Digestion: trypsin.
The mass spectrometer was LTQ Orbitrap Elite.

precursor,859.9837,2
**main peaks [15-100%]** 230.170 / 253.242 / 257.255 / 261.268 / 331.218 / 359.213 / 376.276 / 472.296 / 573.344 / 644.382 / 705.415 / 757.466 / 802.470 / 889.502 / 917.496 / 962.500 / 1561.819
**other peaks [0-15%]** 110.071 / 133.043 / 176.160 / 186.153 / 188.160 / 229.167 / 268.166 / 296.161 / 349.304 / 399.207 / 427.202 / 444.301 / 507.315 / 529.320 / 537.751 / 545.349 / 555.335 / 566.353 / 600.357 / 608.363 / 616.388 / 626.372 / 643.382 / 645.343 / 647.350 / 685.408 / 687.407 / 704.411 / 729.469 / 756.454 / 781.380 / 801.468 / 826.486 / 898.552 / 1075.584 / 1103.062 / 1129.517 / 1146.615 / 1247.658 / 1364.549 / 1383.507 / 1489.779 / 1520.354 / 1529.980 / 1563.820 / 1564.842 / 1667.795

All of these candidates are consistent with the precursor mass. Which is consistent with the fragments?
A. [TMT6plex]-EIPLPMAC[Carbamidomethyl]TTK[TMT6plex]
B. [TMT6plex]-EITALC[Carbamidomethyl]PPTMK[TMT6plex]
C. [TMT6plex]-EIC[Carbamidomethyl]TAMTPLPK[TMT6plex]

Candidate B.

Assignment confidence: 0.99
Ion assignments: 376.276 y1 | 507.315 y2 | 608.363 y3 | 705.415 y4 | 802.470 y5 | 962.500 y6 | 1075.584 y7 | 1146.615 y8 | 1247.658 y9 | 359.213 b1 | 472.296 b2 | 573.344 b3 | 644.382 b4 | 757.466 b5 | 917.496 b6 | 687.407 y4-H2O | 555.335 b3-H2O | 626.372 b4-H2O | 331.218 a1 | 444.301 a2 | 545.349 a3 | 616.388 a4 | 729.469 a5 | 889.502 a6 | 296.161 int(PPT) | 427.202 int(PPTM) | 133.043 immonium C(cam) | 230.170 whole tag